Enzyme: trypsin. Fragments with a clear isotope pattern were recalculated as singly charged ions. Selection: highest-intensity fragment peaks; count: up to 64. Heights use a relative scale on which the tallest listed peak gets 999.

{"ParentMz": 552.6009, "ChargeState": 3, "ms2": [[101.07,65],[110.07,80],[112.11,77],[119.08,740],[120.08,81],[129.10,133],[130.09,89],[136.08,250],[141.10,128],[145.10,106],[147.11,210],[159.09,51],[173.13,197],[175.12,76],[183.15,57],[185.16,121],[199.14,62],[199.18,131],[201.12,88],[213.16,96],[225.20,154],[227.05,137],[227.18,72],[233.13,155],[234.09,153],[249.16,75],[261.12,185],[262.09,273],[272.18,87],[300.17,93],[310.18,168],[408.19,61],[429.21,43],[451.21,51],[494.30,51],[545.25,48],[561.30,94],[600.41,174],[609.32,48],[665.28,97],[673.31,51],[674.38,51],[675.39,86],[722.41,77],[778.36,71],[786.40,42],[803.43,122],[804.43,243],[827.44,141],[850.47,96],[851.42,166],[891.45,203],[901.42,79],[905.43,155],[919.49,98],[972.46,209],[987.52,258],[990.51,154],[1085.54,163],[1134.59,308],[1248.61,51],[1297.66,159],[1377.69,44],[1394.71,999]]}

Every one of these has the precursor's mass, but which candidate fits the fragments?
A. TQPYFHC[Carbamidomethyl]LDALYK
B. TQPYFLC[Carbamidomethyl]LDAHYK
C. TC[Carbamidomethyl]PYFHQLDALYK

Candidate C: TC[Carbamidomethyl]PYFHQLDALYK.

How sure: 99%
Peaks accounted for:
m/z 101.07: imm. Q
m/z 110.07: imm. H
m/z 120.08: imm. F
m/z 129.10: y1-18
m/z 130.09: y1-17
m/z 136.08: imm. Y
m/z 147.11: y1
m/z 234.09: a2
m/z 262.09: b2
m/z 310.18: y2
m/z 408.19: int(PYF)
m/z 494.30: y4
m/z 545.25: int(PYFH)
m/z 609.32: y5
m/z 673.31: int(PYFHQ)
m/z 722.41: y6
m/z 850.47: y7
m/z 987.52: y8
m/z 1134.59: y9
m/z 1297.66: y10
m/z 1377.69: y11-17
m/z 1394.71: y11